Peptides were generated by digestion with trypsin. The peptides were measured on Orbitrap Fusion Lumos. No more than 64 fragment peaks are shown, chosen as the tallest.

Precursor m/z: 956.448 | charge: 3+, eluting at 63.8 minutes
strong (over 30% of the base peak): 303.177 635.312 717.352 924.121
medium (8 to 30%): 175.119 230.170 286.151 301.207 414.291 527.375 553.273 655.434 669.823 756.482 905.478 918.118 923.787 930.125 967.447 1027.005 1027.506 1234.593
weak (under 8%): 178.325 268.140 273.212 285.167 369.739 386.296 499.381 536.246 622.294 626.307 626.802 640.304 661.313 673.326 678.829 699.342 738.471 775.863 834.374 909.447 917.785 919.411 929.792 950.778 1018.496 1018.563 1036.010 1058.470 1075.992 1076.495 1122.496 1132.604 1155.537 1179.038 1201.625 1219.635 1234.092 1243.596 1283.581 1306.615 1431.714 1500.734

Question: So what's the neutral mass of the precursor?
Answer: The m/z less the proton mass (1.00728), all multiplied by 3, is 2866.322 Da.

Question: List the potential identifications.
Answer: (tmt)-ALIQTC(mmts)LNSPDS(ph)PPRSDPTTDQR
Reliability: confident, 99%

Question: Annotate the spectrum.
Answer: y1 (175.119), intact tag (230.170), a1 (273.212), y2-18 (285.167), y2-17 (286.151), b1 (301.207), y2 (303.177), a2 (386.296), b2 (414.291), a3 (499.381), b3 (527.375), internal PPRSD (553.273), y11-18^2 (626.307), y11-17^2 (626.802), y11^2 (635.312), b4 (655.434), y12-98^2 (669.823), y6-18 (699.342), y6 (717.352), b5-18 (738.471), b5 (756.482), y14-98^2 (775.863), b6 (905.478), y8 (919.411), parent-98^3 (923.787), parent-17^3 (950.778), b7 (1018.563), b17-98^2 (1027.005), b17-98^2 13C (1027.506), b17^2 (1075.992), b17^2 13C (1076.495), b8 (1132.604), y10-17 (1155.537), b9-18 (1201.625), b9 (1219.635), b21-98^2 (1234.092), b21-98^2 13C (1234.593), b11 (1431.714), b12-98 (1500.734)